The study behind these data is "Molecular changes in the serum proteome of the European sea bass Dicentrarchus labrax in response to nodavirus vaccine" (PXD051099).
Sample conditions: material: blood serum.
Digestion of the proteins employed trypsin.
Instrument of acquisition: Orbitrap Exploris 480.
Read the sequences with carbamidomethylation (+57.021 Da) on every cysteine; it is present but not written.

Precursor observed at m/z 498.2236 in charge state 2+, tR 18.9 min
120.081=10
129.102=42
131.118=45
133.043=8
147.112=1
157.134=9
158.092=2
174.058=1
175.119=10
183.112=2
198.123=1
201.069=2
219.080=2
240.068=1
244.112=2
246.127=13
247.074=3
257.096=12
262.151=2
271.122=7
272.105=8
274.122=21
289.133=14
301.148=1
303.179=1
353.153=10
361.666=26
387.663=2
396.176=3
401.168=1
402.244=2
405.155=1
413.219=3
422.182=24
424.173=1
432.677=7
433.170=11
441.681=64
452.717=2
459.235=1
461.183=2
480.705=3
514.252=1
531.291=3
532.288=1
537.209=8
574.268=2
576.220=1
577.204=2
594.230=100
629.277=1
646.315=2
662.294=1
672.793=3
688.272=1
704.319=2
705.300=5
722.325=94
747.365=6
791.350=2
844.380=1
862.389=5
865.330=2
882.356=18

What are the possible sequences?
1) LCKGDCSR, 0.99

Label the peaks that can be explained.
- y5, 594.230
- y6, 722.325
- y7 2+, 441.681
- y6 2+, 361.666
- y3, 422.182
- b2, 274.122
- y7, 882.356
- internal-CK, 289.133
- a2, 246.127
- y7-NH3 2+, 433.170
- y6-NH3 2+, 353.153
- y1, 175.119
- imm(C(cam)), 133.043
- y4, 537.209
- y7-H2O 2+, 432.677
- y6-NH3, 705.300
- y2, 262.151
- y6-H2O, 704.319
- y5-NH3, 577.204
- y7-NH3, 865.330
- b5, 574.268
- y1-NH3, 158.092
- internal-CKGD, 461.183
- b4, 459.235
- internal-KGD, 301.148
- y5-H2O, 576.220
- y3-NH3, 405.155

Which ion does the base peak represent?
The ion y5 gives the peak at m/z 594.230; it corresponds to the last 5 residues (GDCSR), charge 1+.